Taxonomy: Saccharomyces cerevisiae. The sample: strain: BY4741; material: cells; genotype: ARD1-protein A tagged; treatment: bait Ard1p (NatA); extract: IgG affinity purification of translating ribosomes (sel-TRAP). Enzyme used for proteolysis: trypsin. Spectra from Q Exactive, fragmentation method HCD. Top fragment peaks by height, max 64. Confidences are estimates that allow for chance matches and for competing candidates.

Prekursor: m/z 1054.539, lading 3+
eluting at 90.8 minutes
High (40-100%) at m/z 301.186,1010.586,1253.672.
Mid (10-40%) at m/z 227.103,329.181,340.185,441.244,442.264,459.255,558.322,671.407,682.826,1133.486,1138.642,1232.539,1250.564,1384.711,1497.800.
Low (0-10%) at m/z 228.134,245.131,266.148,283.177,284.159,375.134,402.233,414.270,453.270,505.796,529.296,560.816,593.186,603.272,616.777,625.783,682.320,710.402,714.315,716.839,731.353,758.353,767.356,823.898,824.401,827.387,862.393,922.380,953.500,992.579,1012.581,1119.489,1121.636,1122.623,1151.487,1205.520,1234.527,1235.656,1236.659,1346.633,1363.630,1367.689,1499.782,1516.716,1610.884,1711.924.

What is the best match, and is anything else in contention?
{"TLNISSDMSDSVLSTLLMDQPEIIVGTPGK": "high, 99%"}

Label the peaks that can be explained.
227.103,PE internal
228.134,LN internal
245.131,LM internal
283.177,y(3)-H2O
284.159,y(3)-NH3
301.186,y(3)
329.181,b(3)
340.185,PEI internal
375.134,MDQ internal
402.233,y(4)
414.270,a(4)
441.244,y(5)-H2O
442.264,b(4)
453.270,PEII internal
459.255,y(5)
505.796,y(10)++
529.296,b(5)
558.322,y(6)
560.816,y(11)-H2O++
671.407,y(7)
731.353,b(7)
862.393,b(8)
992.579,y(10)-H2O
1010.586,y(10)
1138.642,y(11)
1151.487,b(11)
1232.539,b(12)-H2O
1235.656,y(12)-H2O
1236.659,y(12)-H2O isotope
1250.564,b(12)
1253.672,y(12)
1363.630,b(13)
1367.689,y(13)-NH3
1384.711,y(13)
1497.800,y(14)
1610.884,y(15)
1711.924,y(16)

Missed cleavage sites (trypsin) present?
There are none.

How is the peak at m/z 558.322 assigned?
m/z 558.322 is assigned as y(6), that is, the last 6 residues (VGTPGK), charge 1+.

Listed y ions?
y3, y4, y5, y6, y7, y10, y11, y12, y13, y14, y15 and y16.

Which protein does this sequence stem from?
ATP-dependent RNA helicase DBP9 (DBP9, Q06218), residues 127 to 156.